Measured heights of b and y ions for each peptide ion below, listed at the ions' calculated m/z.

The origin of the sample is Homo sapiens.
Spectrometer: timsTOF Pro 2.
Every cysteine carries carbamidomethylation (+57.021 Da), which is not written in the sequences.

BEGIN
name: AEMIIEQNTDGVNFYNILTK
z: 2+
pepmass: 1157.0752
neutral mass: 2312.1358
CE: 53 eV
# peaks
332.127 [1000] b3
445.212 [453] b4
474.329 [679] y4
558.296 [489] b5
588.372 [431] y5
687.338 [664] b6
751.435 [599] y6
815.397 [453] b7
898.503 [540] y7
1012.546 [737] y8
1145.514 [635] b10
1168.636 [511] y10
1283.663 [401] y11
1301.604 [380] b12
1384.711 [599] y12
1498.754 [66] y13
END

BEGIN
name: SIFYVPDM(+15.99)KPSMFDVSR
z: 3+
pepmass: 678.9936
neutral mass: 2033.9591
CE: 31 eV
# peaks
348.192 [694] b3
476.246 [150] y4
511.255 [322] b4
607.289 [528] y10 2+
664.802 [522] y11 2+
713.329 [1000] y12 2+
762.863 [544] y13 2+
844.395 [689] y14 2+
917.929 [561] y15 2+
938.440 [572] y8
1066.535 [544] y9
1213.570 [167] y10
END

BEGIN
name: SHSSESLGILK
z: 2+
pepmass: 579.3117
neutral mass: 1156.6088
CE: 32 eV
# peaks
225.098 [1000] b2
312.130 [521] b3
373.281 [662] y3
430.302 [1000] y4
543.386 [500] y5
615.237 [162] b6
728.321 [683] b7
785.342 [690] b8
846.493 [430] y8
898.427 [669] b9
933.525 [726] y9
1011.511 [387] b10
END

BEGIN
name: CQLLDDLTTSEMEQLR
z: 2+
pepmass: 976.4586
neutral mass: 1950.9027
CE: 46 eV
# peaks
288.203 [652] y2
289.096 [822] b2
402.181 [763] b3
515.265 [385] b4
630.292 [778] b5
676.345 [385] y5
745.319 [570] b6
858.403 [755] b7
892.419 [385] y7
959.450 [570] b8
993.467 [1000] y8
1094.515 [556] y9
1207.599 [326] y10
1437.653 [452] y12
1550.737 [430] y13
END

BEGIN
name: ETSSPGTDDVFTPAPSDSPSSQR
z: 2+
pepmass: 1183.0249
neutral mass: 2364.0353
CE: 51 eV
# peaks
661.326 [1000] y6
775.310 [533] b8
776.353 [916] y7
1031.475 [318] y10
1128.528 [533] y11
1136.474 [393] b11
1229.576 [636] y12
1237.522 [551] b12
1376.644 [495] y13
END

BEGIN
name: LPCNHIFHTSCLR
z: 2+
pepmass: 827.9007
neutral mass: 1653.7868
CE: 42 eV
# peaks
485.218 [574] b4
535.266 [609] y4
622.277 [1000] b5
636.313 [340] y5
735.361 [533] b6
773.372 [701] y6
882.429 [335] b7
920.441 [538] y7
1019.488 [137] b8
1033.525 [340] y8
1120.536 [650] b9
1170.584 [431] y9
1284.627 [274] y10
END

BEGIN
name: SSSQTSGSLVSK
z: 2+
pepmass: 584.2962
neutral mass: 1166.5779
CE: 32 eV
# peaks
333.213 [509] y3
390.162 [682] b4
533.329 [387] y5
578.242 [723] b6
590.351 [1000] y6
677.383 [185] y7
778.430 [399] y8
906.489 [127] y9
993.521 [370] y10
1021.480 [532] b11
END

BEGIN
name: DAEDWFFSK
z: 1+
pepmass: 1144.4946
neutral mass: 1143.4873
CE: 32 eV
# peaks
381.213 [675] y3
431.141 [335] b4
528.282 [314] y4
714.361 [492] y5
764.289 [1000] b6
829.388 [508] y6
911.357 [738] b7
END

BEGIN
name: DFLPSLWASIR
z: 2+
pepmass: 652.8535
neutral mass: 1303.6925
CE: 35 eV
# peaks
263.103 [993] b2
446.272 [698] y4
560.271 [381] b5
632.352 [684] y5
745.436 [770] y6
832.468 [1000] y7
859.435 [547] b7
929.520 [1000] y8
1042.604 [65] y9
END

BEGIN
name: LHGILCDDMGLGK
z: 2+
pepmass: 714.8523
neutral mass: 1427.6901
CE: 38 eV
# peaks
308.172 [820] b3
421.256 [899] b4
534.340 [618] b5
735.334 [809] y7
895.365 [753] y8
1008.449 [798] y9
1112.486 [1000] b10
1178.554 [596] y11
END

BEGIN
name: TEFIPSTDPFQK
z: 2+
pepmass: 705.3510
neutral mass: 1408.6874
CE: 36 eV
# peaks
231.098 [1000] b2
378.166 [949] b3
519.293 [867] y4
634.320 [521] y5
822.399 [326] y7
919.452 [990] y8
1032.536 [939] y9
END

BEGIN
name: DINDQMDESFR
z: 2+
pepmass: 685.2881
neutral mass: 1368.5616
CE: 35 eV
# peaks
653.289 [646] y5
784.329 [1000] y6
912.388 [389] y7
1027.415 [157] y8
1141.458 [449] y9
END

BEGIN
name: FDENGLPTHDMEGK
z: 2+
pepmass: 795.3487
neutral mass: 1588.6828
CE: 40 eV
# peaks
263.103 [531] b2
464.217 [469] y4
563.210 [1000] b5
579.244 [766] y5
676.294 [435] b6
716.303 [517] y6
817.351 [345] y7
914.404 [731] y8
1027.488 [510] y9
1084.509 [952] y10
1126.480 [393] b10
1198.552 [655] y11
1386.563 [303] b12
END